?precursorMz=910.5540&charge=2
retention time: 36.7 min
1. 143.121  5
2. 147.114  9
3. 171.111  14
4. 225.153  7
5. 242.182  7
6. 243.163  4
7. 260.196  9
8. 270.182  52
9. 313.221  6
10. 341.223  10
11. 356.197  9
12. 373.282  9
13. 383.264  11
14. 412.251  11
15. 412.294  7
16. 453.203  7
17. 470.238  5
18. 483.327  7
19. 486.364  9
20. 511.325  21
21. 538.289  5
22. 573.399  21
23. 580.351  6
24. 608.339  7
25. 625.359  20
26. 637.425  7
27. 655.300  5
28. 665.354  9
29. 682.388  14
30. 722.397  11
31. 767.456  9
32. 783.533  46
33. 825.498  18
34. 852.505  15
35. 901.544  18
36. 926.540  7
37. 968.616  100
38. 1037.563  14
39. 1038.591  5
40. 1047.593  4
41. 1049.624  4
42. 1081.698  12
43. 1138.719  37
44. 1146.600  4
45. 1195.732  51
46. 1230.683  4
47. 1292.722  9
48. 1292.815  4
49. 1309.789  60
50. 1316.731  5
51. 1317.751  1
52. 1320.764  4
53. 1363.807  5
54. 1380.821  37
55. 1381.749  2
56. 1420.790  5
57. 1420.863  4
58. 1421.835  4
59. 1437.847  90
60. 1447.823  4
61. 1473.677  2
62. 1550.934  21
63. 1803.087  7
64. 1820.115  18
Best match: VAVLGANGGIGQPLSLLLK - 99%
Modified residues: none
Formula: C83H146N22O23
Calculated mass: 1819.0931 Da
Matched intensity: 83%
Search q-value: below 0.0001
Stretches of unproven order: V1-A2, G11-Q12, P13-L14
Fragment annotation:
143.121  a2+
147.114  y1+
171.111  b2+
242.182  a3+
260.196  y2+
270.182  b3+
373.282  y3+
383.264  b4+
483.327  a6+
486.364  y4+
511.325  b6+
573.399  y5+
608.339  b7-NH3+
625.359  b7+
637.425  internal PLSLLL
665.354  b8-NH3+
682.388  b8+
722.397  b9-NH3+
767.456  y16-NH3++
783.533  y7+
825.498  y17++
852.505  b10+
901.544  prec-H2O++
968.616  y9+
1037.563  b12+
1081.698  y10+
1138.719  y11+
1195.732  y12+
1230.683  b14-NH3+
1309.789  y13+
1316.731  b15-H2O+
1363.807  y14-NH3+
1380.821  y14+
1420.790  y15-NH3+
1437.847  y15+
1447.823  b16+
1550.934  y16+

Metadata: Conditions of this sample: organism: Schwanniomyces etchellsii; strain: CECT 11406; material: yeast cells. Proteolysis: trypsin. The peptides were measured on TripleTOF 6600+.